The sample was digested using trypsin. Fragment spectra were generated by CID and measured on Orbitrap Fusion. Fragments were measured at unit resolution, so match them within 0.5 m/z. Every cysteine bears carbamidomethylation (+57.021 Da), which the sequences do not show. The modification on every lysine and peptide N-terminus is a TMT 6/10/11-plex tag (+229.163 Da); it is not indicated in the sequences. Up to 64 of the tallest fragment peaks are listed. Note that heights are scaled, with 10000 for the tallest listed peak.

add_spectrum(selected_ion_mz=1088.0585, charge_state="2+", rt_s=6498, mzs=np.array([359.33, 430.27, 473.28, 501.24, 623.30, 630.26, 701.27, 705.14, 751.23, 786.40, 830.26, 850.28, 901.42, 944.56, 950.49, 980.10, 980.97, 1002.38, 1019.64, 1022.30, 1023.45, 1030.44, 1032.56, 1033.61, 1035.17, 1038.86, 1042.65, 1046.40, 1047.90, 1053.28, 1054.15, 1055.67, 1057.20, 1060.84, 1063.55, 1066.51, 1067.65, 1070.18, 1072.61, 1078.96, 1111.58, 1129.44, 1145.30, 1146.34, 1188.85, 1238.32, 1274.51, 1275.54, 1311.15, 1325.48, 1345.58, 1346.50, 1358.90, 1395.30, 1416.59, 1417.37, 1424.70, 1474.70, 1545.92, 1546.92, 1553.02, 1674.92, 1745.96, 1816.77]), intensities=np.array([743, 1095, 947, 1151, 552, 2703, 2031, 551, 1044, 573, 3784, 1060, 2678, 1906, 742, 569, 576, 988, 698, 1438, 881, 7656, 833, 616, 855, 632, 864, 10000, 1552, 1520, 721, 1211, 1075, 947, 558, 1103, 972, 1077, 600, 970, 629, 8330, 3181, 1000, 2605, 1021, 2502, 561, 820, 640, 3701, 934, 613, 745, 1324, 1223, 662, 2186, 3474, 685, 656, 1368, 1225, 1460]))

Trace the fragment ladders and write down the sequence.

In neutral form, the 2+ precursor at m/z 1088.0585 has a mass of 2174.102 Da.

y ladder from the C-terminus, baseline water + proton = 19.018:
y 623.30: +604.28 = a gap (residues unknown)
y 751.23: +127.93 = Q
y 850.28: +99.05 = V
y 1046.40: +196.12 = a mass that would fit P + V
y 1145.30: +98.90 = V
y 1274.51: +129.21 = E
y 1345.58: +71.07 = A
y 1474.70: +129.12 = E
y 1545.92: +71.22 = A
y 1674.92: +129.00 = E
y 1745.96: +71.04 = A
y 1816.77: +70.81 = A
What remains between the final y ion and the whole peptide (MH+)? 358.34 = E with the terminal +229.16

b ladder as read from the N-terminus, with a proton (1.007) as the base:
b1 359.33: +358.32 = E with the terminal +229.16
b2 430.27: +70.94 = A
b3 501.24: +70.97 = A
b4 630.26: +129.02 = E
b5 701.27: +71.01 = A
b6 830.26: +128.99 = E
b7 901.42: +71.16 = A
b8 1030.44: +129.02 = E
b9 1129.44: +99.00 = V
b11 1325.48: +196.04 = a mass that would fit P + V
b12 1424.70: +99.22 = V

Result: EAAEAEAEV<196.04>VQ<604.28>, incomplete where a mass is shown.

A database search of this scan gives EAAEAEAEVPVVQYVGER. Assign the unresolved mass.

- PV: calculated 196.121, observed 196.04
- YVGER: calculated 604.297, observed 604.28
The peptide's calculated mass is 2174.106 Da.

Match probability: 99%
Peaks accounted for: 359.33 [b1] | 430.27 [b2] | 473.28 [a3] | 501.24 [b3] | 623.30 [y5] | 630.26 [b4] | 701.27 [b5] | 751.23 [y6] | 830.26 [b6] | 850.28 [y7] | 901.42 [b7] | 1002.38 [a8] | 1030.44 [b8] | 1046.40 [y9] | 1078.96 [precursor-H2O++] | 1111.58 [b9-H2O] | 1129.44 [b9] | 1145.30 [y10] | 1146.34 [y10 M+1] | 1274.51 [y11] | 1275.54 [y11 M+1] | 1325.48 [b11] | 1345.58 [y12] | 1346.50 [y12 M+1] | 1424.70 [b12] | 1474.70 [y13] | 1545.92 [y14] | 1546.92 [y14 M+1] | 1674.92 [y15] | 1745.96 [y16] | 1816.77 [y17]